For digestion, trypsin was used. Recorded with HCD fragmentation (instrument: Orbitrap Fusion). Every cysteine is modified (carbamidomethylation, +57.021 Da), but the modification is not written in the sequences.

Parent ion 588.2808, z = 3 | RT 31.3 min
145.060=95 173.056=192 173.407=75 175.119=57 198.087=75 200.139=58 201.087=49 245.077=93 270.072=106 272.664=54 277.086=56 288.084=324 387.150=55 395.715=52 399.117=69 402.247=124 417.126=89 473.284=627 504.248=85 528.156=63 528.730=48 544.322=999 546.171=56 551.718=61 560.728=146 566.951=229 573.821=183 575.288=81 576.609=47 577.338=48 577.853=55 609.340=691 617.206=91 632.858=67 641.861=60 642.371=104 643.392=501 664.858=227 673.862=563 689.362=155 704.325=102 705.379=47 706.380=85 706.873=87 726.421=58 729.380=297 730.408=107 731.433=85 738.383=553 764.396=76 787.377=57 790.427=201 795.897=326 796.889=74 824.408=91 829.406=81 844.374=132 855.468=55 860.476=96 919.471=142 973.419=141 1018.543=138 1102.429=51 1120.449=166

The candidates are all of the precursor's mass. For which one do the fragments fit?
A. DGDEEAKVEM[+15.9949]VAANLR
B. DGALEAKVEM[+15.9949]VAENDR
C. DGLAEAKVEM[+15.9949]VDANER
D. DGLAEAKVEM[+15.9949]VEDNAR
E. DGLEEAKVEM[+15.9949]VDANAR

DGDEEAKVEM[+15.9949]VAANLR, choice A. Per candidate, the matched b and y ions number 25 for A, 4 for B, 4 for C, 4 for D and 4 for E.

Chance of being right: 99%
Peak annotations: y5 at 544.322, y11++ at 609.340, y4 at 473.284, y12++ at 673.862, y13++ at 738.383, y6 at 643.392, y14++ at 795.897, b3 at 288.084, y13-H2O++ at 729.380, precursor-CH4SO+++ at 566.951, y12-H2O++ at 664.858, y7 at 790.427, b2 at 173.056, y10++ at 573.821, b10 at 1120.449, b10++ at 560.728, y8 at 919.471, b9 at 973.419, y9 at 1018.543, b8 at 844.374, y3 at 402.247, b3-H2O at 270.072, a2 at 145.060, int DE at 245.077, b6 at 617.206, y15++ at 824.408, b4 at 417.126, y13-CH4SO++ at 706.380, int KVEM[+15.9949] at 504.248, b4-H2O at 399.117, b5-H2O at 528.156, y12-CH4SO++ at 641.861, int AK at 200.139, y14-NH3++ at 787.377, y1 at 175.119, int EM[+15.9949] at 277.086, b5 at 546.171, y8-CH4SO at 855.468, y5++ at 272.664, y7++ at 395.715, int EA at 201.087, y11-CH4SO++ at 577.338